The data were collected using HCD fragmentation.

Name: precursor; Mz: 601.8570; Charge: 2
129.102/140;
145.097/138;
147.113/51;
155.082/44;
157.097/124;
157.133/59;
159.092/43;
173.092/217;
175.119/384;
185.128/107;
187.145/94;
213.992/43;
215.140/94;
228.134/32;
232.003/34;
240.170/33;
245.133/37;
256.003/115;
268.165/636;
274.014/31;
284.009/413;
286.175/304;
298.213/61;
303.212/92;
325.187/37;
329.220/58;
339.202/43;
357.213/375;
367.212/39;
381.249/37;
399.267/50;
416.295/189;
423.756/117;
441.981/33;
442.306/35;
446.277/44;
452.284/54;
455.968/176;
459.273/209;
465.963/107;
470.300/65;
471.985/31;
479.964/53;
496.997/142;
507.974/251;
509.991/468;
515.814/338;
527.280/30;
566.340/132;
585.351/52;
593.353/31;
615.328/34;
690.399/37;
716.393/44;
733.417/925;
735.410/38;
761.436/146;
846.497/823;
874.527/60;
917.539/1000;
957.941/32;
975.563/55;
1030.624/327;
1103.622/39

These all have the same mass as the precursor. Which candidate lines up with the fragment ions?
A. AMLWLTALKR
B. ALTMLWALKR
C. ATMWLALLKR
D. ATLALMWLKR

ATLALMWLKR, labeled D. In terms of matched b and y ions, the counts are 6 for A, 9 for B, 7 for C and 16 for D.

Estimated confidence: 99%
Fragment matches: {"145.097": "a2", "155.082": "b2-H2O", "157.133": "int(LA-CO)", "159.092": "W immonium", "173.092": "b2", "175.119": "y1", "185.128": "int(LA)", "187.145": "int(TL-CO)", "215.140": "int(TL)", "245.133": "int(LM)", "268.165": "b3-H2O", "286.175": "b3", "298.213": "int(LAL)", "303.212": "y2", "329.220": "a4", "339.202": "b4-H2O", "357.213": "b4", "367.212": "y5++", "399.267": "y3-NH3", "416.295": "y3", "423.756": "y6++", "442.306": "a5", "452.284": "b5-H2O", "459.273": "y7++", "470.300": "b5", "515.814": "y8++", "566.340": "y9++", "585.351": "y4-NH3", "716.393": "y5-NH3", "733.417": "y5", "846.497": "y6", "917.539": "y7", "1030.624": "y8"}